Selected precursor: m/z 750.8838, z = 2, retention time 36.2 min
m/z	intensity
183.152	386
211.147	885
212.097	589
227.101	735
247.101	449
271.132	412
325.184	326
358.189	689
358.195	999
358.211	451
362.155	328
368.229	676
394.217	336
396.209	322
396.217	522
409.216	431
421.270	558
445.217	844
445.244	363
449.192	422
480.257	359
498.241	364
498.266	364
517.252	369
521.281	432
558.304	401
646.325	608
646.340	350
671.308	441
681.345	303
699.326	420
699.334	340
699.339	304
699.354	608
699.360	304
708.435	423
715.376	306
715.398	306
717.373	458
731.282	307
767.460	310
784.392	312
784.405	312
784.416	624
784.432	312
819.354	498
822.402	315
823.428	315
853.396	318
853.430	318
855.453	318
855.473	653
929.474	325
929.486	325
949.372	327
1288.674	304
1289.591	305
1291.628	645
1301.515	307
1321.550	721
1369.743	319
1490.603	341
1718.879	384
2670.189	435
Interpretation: SFSPGGLAPEISPLE
Certainty: good, 90%
Mods: none
Chemical formula: C68H105N15O23
Monoisotopic mass: 1499.7508 Da
Error: +1.5 ppm
Matched intensity: 15%
Protein: Interleukin-2 receptor subunit beta (IL2RB, P14784)
Residues: 312-326
Organism: Homo sapiens
Order not shown by the fragments: S1-L7, P9-E10, P13-E15
Assignments: 358.195 y3, 445.217 y4, 646.325 b7, 717.373 b8, 558.304 y5, 855.453 y8, 784.405 y7, 699.339 b8-H2O

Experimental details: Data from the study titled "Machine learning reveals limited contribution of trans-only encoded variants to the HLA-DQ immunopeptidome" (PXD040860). Organism of origin: Homo sapiens. Sample conditions: run type: fraction series; strain: IHW09075; material: HLA-homozygous B lymphoblastoid cells; medium: RPMI with 15% fetal bovine serum and sodium pyruvate; extract: HLA-DQ-bound peptides (SPVL3 antibody affinity eluate); fraction: RP-HPLC fraction 24. The experiment did not involve protease digestion of the sample. Measurements were performed with TripleTOF 5600 as the instrument.